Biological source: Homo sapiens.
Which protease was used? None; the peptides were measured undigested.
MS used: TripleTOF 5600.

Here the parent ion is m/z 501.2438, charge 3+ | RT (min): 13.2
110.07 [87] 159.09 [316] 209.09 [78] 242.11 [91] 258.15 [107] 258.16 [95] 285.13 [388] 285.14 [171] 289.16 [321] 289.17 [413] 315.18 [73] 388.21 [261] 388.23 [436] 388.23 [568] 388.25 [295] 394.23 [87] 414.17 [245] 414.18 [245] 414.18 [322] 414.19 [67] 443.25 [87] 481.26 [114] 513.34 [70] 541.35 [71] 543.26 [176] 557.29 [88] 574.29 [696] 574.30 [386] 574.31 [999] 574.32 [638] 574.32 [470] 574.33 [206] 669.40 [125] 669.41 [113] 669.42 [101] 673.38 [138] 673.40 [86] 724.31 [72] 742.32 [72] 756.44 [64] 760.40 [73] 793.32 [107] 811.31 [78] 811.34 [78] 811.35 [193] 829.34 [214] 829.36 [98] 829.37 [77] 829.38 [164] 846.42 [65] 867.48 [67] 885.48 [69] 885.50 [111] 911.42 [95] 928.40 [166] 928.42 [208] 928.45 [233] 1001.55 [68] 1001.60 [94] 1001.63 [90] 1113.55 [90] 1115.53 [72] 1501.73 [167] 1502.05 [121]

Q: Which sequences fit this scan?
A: FHEPGSSSVWVGGR (0.99)

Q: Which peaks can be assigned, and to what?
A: y5 (574.31) | y4 (388.23) | y3 (289.17) | immonium W (159.09) | b3 (414.18) | b8 (829.34) | b9 (928.42) | b2 (285.14) | parent (1501.73) | y6 (673.38) | y5-NH3 (557.29) | immonium H (110.07) | b8-H2O (811.34) | y7 (760.40) | b7-H2O (724.31) | b7 (742.32)

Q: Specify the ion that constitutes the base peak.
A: What appears at m/z 574.31 is y5, namely the last 5 residues (WVGGR), charge 1+.